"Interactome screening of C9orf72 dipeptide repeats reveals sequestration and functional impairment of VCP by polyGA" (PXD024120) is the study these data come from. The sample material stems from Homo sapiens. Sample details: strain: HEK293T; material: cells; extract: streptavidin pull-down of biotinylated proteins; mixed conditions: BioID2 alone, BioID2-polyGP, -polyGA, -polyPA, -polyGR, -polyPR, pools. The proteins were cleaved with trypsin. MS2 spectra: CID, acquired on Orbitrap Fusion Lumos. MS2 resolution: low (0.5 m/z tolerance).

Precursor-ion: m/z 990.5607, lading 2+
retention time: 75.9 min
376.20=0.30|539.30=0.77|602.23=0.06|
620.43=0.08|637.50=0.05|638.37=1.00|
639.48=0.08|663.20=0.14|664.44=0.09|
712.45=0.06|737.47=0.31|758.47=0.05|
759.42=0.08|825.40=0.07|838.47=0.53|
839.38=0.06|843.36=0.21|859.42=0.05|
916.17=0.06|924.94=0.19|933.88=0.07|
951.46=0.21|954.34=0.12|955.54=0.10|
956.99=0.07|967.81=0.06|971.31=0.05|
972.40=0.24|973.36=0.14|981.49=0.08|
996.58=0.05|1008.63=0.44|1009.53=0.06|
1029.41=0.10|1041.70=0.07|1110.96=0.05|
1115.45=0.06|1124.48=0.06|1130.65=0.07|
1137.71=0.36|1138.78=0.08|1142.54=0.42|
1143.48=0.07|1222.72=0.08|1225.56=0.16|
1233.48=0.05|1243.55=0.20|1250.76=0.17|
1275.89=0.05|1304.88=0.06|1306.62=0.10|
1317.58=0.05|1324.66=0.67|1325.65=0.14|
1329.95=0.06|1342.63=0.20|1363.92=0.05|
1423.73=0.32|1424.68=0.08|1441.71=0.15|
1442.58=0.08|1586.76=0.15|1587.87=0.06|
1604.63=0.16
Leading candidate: TDSEIALLEGLTVVYK(tmt)
Est. probability: 0.99
Chemical formula: C87[13C]4H151N18[15N]O29; Error: +2.0 ppm; Matched intensity: 80%; Backbone bonds with an ion: 10 of 15; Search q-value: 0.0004; Source protein: Coatomer subunit zeta-1 (COPZ1, P61923); Protein positions: 55-70; Measured neutral mass: 1979.107 Da; Residues the ladder does not order: T1-A6
Explained peaks: 376.20 y1; 539.30 y2; 620.43 y3-H2O; 638.37 y3; 639.48 y3 isotope; 737.47 y4; 825.40 b8-H2O; 838.47 y5; 839.38 y5 isotope; 843.36 b8; 951.46 y6; 954.34 b9-H2O; 972.40 b9; 973.36 b9 isotope; 981.49 p-H2O++; 1008.63 y7; 1009.53 y7 isotope; 1029.41 b10; 1124.48 b11-H2O; 1137.71 y8; 1138.78 y8 isotope; 1142.54 b11; 1143.48 b11 isotope; 1225.56 b12-H2O; 1243.55 b12; 1250.76 y9; 1324.66 b13-H2O; 1325.65 b13-H2O isotope; 1342.63 b13; 1363.92 y10; 1423.73 b14-H2O; 1424.68 b14-H2O isotope; 1441.71 b14; 1442.58 b14 isotope; 1586.76 b15-H2O; 1587.87 b15-H2O isotope